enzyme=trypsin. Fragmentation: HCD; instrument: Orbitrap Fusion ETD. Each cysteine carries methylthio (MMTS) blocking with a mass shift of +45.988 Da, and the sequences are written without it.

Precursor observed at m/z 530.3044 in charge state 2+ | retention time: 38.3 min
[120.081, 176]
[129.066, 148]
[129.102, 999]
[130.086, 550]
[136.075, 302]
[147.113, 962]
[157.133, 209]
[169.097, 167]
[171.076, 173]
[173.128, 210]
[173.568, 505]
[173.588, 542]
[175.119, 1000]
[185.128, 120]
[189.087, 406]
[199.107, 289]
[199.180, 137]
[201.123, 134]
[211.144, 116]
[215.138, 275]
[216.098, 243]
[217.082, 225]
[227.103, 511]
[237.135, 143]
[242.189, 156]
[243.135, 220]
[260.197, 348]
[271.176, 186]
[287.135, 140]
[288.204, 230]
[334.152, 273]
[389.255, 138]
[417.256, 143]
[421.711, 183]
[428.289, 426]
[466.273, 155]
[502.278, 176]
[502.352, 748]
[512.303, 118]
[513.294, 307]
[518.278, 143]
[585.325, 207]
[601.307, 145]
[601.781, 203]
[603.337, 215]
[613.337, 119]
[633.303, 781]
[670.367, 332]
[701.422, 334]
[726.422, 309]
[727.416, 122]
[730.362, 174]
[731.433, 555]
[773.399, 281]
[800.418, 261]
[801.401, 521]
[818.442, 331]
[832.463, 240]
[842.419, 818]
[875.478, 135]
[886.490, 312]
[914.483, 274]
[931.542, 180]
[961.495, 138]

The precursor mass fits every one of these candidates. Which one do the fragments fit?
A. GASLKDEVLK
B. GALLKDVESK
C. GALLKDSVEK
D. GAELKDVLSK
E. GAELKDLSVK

A, namely GASLKDEVLK. Matched b and y ions: 9 for A, 4 for B, 4 for C, 4 for D and 4 for E.

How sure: confident, 99%
Peak annotations:
147.113: y(1)
260.197: y(2)
603.337: y(5)
731.433: y(6)
931.542: y(8)
466.273: y(8)(2+)
129.066: b(2)
216.098: b(3)
800.418: b(8)
129.102: y(1)-H2O
130.086: y(1)-NH3
242.189: y(2)-H2O
585.325: y(5)-H2O